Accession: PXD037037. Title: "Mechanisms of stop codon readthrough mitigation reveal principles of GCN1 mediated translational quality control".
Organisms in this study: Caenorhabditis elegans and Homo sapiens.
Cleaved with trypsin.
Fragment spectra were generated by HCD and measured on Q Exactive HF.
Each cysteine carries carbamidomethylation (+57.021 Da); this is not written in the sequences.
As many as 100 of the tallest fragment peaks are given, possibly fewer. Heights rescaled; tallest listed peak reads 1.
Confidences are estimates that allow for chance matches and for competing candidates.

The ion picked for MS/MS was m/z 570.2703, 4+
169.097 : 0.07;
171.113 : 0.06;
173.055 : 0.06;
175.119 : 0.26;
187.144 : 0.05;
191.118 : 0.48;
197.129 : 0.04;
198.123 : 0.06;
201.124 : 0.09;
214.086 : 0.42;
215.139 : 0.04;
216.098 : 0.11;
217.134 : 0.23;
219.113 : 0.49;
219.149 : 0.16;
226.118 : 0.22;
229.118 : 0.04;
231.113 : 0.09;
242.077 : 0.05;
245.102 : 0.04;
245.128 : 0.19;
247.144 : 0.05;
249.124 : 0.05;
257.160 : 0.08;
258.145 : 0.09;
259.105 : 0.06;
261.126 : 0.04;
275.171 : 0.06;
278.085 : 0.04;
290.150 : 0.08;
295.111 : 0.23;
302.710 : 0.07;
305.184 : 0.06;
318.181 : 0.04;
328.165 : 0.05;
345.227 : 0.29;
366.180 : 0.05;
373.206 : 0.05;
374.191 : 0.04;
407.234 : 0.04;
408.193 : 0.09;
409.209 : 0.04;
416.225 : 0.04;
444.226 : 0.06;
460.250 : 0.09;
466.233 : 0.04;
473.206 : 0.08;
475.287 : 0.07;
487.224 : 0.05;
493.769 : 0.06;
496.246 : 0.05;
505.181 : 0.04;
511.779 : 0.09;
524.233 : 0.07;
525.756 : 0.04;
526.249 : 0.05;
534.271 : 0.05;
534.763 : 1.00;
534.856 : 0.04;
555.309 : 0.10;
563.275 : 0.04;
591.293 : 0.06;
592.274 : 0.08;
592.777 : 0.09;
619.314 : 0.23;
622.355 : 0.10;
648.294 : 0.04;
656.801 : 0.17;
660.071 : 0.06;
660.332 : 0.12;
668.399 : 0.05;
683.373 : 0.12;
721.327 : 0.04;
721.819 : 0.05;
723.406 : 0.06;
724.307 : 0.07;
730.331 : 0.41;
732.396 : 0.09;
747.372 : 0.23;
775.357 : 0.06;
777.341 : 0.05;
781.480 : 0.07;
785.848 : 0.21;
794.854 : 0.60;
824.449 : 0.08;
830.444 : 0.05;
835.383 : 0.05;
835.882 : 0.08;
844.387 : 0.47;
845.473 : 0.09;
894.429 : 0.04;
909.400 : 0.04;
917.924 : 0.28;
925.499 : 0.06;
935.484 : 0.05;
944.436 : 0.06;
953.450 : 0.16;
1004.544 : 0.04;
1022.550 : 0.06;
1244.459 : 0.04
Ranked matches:
  GPAFAFVEFEDHRDAEDAVR (very high, 99%)
Error: +3.1 ppm | Cleavages seen: 15 of 19 | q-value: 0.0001 | Source protein: Probable splicing factor, arginine/serine-rich 3 (rsp-3, Q9NEW6) | Location: 45-64 | Residues whose order the peaks leave open: G1-A3, A15-E16, A18-V19
Identified fragments: y(9)^2 534.763 | y(13)^2 794.854 | internal AF 219.113 | internal AF-28 191.118 | y(14)^2 844.387 | y(12)^2 730.331 | y(3) 345.227 | y(15)^2 917.924 | y(1) 175.119 | b(3) 226.118 | y(13)-18^2 785.848 | y(11)^2 656.801 | y(16)^2 953.450 | internal FV-28 219.149 | y(6) 660.332 | internal VE-28 201.124 | y(4) 460.250 | y(10)^2+i 592.777 | internal AFA 290.150 | y(2)-17 257.160 | y(10)^2 592.274 | y(14)-17^2 835.882 | internal PA 169.097 | b(5) 444.226 | internal AV 171.113 | a(3) 198.123 | y(16)-18^2 944.436 | b(6) 591.293 | y(7) 775.357 | y(12)-17^2 721.819 | internal FAF 366.180 | internal PAFAF 534.271 | y(12)^3 487.224 | y(9)-17^2 526.249 | y(14)-18^2 835.383 | internal FV 247.144 | y(12)-18^2 721.327 | internal VE 229.118 | internal AFV 318.181 | y(15)-17^2 909.400 | y(9)-18^2 525.756 | y(8)^2 466.233